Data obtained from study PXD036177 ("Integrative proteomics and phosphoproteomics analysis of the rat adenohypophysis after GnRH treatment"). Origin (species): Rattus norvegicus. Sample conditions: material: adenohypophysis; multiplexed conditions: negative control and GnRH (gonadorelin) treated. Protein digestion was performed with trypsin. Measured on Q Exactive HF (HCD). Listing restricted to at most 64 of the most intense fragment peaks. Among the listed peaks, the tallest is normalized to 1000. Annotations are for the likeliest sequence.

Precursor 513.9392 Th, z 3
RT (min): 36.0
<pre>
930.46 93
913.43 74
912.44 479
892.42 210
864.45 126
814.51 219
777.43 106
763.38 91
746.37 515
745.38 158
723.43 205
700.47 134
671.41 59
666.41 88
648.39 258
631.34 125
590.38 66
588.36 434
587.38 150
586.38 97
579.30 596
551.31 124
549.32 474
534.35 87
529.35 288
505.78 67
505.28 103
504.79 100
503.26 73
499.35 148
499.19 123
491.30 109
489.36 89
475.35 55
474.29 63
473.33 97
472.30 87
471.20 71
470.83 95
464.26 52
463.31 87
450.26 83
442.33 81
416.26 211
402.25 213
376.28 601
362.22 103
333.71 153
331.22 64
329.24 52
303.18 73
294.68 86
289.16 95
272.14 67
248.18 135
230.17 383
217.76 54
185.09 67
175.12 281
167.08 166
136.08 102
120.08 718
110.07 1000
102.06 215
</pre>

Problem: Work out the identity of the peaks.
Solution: 175.12 y(1) +R | 289.16 y(2) +N | 402.25 y(3) +I | 549.32 y(4) +F | 648.39 y(5) +V | 777.43 y(6) +E | 450.26 b(2) +(tmt)-YG | 579.30 b(3) +E | 763.38 b(5) +PS | 892.42 b(6) +E | 272.14 y(2)-NH3 | 745.38 b(5)-H2O | 551.31 a(3) | 102.06 immonium E | 120.08 immonium F | 136.08 immonium Y | 230.17 tag ion

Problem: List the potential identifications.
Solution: {"(tmt)-YGEPSEVFINR": 0.99}
Apparently also in the isolation window: (tmt)-IMLLNHPDK(tmt) (3+, m/z 513.64): 376.28 y(1) | 491.30 y(2) | 587.38 b(3) | 588.36 y(3) | 700.47 b(4) | 814.51 b(5)